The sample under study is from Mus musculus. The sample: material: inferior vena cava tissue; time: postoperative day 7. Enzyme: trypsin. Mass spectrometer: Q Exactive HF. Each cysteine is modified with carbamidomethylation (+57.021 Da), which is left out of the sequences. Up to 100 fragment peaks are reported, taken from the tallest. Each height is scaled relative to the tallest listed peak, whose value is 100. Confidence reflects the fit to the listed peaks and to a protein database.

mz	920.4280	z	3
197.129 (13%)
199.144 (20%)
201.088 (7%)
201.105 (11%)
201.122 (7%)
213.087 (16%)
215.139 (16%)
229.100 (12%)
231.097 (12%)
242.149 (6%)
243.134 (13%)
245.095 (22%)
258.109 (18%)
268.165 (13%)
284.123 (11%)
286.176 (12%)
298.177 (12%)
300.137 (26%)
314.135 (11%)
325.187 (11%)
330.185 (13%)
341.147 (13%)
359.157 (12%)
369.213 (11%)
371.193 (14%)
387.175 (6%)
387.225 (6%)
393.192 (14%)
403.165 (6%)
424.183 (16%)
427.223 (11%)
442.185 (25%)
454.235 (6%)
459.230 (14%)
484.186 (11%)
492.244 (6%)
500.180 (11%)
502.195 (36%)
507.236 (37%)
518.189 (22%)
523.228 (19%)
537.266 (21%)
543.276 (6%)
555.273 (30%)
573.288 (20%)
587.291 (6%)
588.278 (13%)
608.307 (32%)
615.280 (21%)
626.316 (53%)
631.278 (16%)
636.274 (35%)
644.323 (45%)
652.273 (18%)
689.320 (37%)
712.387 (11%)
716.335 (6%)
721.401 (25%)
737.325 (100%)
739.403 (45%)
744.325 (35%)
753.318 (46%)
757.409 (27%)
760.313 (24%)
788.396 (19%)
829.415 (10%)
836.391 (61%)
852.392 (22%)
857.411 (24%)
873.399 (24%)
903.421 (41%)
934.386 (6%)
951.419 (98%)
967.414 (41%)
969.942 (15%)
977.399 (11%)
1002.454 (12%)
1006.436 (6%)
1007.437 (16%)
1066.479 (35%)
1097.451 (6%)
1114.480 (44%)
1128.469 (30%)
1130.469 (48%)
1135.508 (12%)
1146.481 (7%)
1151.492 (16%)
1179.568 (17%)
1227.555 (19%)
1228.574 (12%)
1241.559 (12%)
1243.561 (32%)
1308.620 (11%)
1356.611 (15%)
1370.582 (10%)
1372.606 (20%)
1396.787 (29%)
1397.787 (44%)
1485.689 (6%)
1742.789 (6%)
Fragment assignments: b3 = 258.109, internal TLA-H2O = 268.165, internal TLA = 286.176, b4-H2O = 341.147, b4 = 359.157, internal TTLA = 387.225, internal PM[Oxidation]AS = 403.165, y4-CH4SO = 459.230, internal PM[Oxidation]ASD = 518.189, y4 = 523.228, b6-H2O = 555.273, b6 = 573.288, b7-H2O = 626.316, internal PM[Oxidation]ASDL = 631.278, b7 = 644.323, y5 = 652.273, y6-CH4SO = 689.320, b8-H2O = 739.403, y6 = 753.318, b8 = 757.409, y7 = 852.392, y8-CH4SO = 903.421, y8 = 967.414, y9-CH4SO = 1066.479, y9 = 1130.469, y10-CH4SO = 1179.568, y10 = 1243.561, y11 = 1372.606, y12 = 1485.689
Likeliest peptide: GAETTLALPM[Oxidation]ASDLELYDVTENSM[Oxidation]R
Posterior probability: 0.75
Other possibilities: GAETTLALP[Oxidation]M[Oxidation]ASDLELYDVTENSMR (prob. 0.25)
Protein: Collagen alpha-1(XIV) chain (Col14a1, Q80X19)
Measured neutral mass: 2758.262 Da